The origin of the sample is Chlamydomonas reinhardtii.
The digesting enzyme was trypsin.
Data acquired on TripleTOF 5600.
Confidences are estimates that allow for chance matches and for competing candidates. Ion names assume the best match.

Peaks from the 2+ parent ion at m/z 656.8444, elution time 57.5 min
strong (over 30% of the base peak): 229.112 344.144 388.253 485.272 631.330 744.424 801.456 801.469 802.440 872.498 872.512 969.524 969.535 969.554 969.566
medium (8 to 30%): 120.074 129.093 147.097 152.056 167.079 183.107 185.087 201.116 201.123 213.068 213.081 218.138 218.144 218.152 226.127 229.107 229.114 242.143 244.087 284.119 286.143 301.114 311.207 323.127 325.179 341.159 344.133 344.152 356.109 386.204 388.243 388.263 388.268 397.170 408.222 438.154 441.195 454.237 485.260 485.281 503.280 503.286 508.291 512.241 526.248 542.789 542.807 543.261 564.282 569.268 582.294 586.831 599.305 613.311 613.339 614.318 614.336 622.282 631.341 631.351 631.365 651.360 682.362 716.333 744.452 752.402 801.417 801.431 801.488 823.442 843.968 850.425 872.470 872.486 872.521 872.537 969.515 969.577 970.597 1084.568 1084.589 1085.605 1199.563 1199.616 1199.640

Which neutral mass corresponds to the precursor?
Multiplying (m/z − 1.00728) by 2 gives a neutral mass of 1311.674 Da.

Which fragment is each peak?
218.152 → y2+ +AK
388.253 → y4+ +GL
503.280 → y5+ +D
631.341 → y6+ +Q
744.424 → y7+ +L
801.456 → y8+ +G
872.486 → y9+ +A
969.535 → y10+ +P
485.272 → y10++
1084.568 → y11+ +D
542.789 → y11++
229.114 → b2+ +ID
344.144 → b3+ +D
441.195 → b4+ +P
512.241 → b5+ +A
613.339 → y6-H2O+
614.318 → y6-NH3+
201.123 → a2+
301.114 → QDG internal

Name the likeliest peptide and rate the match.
{"IDDPAGLQDGLAK": "99%"}

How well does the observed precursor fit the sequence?
The deviation from the calculated m/z of 656.8408 is +5.5 ppm.